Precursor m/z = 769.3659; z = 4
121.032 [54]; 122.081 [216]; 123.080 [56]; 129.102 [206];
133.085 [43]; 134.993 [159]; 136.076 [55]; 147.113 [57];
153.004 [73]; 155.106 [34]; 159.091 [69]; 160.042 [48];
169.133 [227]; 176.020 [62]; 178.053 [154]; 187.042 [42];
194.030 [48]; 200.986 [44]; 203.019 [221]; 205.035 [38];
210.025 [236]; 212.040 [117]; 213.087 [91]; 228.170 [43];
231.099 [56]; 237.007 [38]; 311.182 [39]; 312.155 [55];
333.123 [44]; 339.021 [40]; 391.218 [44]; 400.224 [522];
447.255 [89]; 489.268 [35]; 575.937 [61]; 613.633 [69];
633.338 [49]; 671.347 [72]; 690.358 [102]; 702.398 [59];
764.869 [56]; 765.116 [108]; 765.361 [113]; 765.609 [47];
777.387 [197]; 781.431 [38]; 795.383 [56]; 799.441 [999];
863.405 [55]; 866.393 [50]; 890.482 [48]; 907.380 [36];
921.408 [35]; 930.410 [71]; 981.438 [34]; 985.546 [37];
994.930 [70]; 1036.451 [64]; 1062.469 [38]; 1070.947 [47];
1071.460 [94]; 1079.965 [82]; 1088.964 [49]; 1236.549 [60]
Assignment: ETVKYEEELDLHDEEETSVPGRPGSTK [high]
Modifications: none
Matched intensity: 52%
Bond coverage: 11 of 26
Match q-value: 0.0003
Species: Mus musculus
Neutral mass: 3073.434 Da
Ions assigned: 147.113 = y1; 489.268 = y5; 702.398 = y7; 799.441 = y8; 400.224 = y8++; 985.546 = y10; 863.405 = y16++; 575.937 = y16+++; 613.633 = y17+++; 231.099 = b2; 1236.549 = b10; 930.410 = b15++; 994.930 = b16++; 1088.964 = b18++; 129.102 = y1-H2O; 781.431 = y8-H2O; 391.218 = y8-H2O++; 213.087 = b2-H2O; 312.155 = b3-H2O; 921.408 = b15-H2O++; 1036.451 = b17-H2O++; 1079.965 = b18-H2O++; 764.869 = precursor-H2O++++; 765.116 = precursor-NH3++++; 228.170 = internal VK; 311.182 = internal PGR; 136.076 = imm(Y); 765.361 = precursor-NH3++++ isotope; 765.609 = precursor-NH3++++ 2nd isotope

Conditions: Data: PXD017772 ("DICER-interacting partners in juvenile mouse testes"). Organism: Mus musculus. Anti-DICER or rabbit IgG immunoprecipitation from 17–18 dpp testis lysate, on-bead trypsin digestion; Easy-nLC1200 C18 nanoLC, 30 min gradient, Q Exactive HF-X data-dependent HCD top10; Mascot/Proteome Discoverer search. The sample: material: testis lysate; time: 17-18 days postpartum; treatment: anti-DICER immunoprecipitation; extract: immunoprecipitate, on-bead trypsin digest. Enzyme used for proteolysis: trypsin. These are HCD spectra acquired on Q Exactive HF-X.